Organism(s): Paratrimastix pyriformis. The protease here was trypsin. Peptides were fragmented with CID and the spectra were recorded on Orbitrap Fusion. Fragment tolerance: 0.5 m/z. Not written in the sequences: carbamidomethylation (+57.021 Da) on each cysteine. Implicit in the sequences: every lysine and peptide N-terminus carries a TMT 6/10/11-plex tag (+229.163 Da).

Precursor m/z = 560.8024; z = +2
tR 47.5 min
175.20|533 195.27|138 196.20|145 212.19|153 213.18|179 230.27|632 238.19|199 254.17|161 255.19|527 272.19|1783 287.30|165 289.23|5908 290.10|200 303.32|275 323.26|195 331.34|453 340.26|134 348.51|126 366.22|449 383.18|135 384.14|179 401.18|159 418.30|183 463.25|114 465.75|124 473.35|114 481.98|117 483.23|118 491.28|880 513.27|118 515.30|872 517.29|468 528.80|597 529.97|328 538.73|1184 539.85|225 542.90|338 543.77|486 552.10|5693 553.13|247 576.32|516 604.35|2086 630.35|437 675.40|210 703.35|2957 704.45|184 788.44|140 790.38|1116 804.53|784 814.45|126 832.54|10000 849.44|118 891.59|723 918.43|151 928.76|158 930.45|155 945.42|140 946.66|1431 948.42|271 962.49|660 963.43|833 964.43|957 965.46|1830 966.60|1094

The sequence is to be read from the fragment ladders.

In neutral form, the 2+ precursor at m/z 560.8024 has a mass of 1119.590 Da.

y series, reading in from the C-terminus, initial value water plus a proton (19.018):
y1 175.20: +156.18 = R
y2 289.23: +114.03 = N
y4 517.29: +228.06 = maybe D + L/I, or E + V, or M + P, or N + N; order not shown
y5 630.35: +113.06 = L/I
y6 790.38: +160.03 = C(+57.02)
Beyond the last y ion, up to the whole peptide (MH+): 330.22 = T with the terminal +229.16

b ladder from the N-terminus, baseline proton = 1.007:
b1 331.34: +330.33 = T with the terminal +229.16
b2 491.28: +159.94 = C(+57.02)
b3 604.35: +113.07 = L/I
b4 703.35: +99.00 = V
b5 832.54: +129.19 = E
b6 946.66: +114.12 = N
The gap from the last b ion to the whole peptide (MH+, less water) is 155.93, which corresponds to R

The assignment is TCIVENR, and calculation gives its mass as 1119.591 Da. The masses do not tell L from I, so that choice is not read from the ladders.

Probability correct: 99%
Fragment ions: 832.54 -> b5, 289.23 -> y2, 552.10 -> p-H2O++, 703.35 -> b4, 604.35 -> b3, 272.19 -> y2-NH3, 946.66 -> b6, 790.38 -> y6, 491.28 -> b2, 804.53 -> a5, 175.20 -> y1, 576.32 -> a3, 517.29 -> y4, 331.34 -> b1, 630.35 -> y5, 303.32 -> a1, 675.40 -> a4, 704.45 -> b4 isotope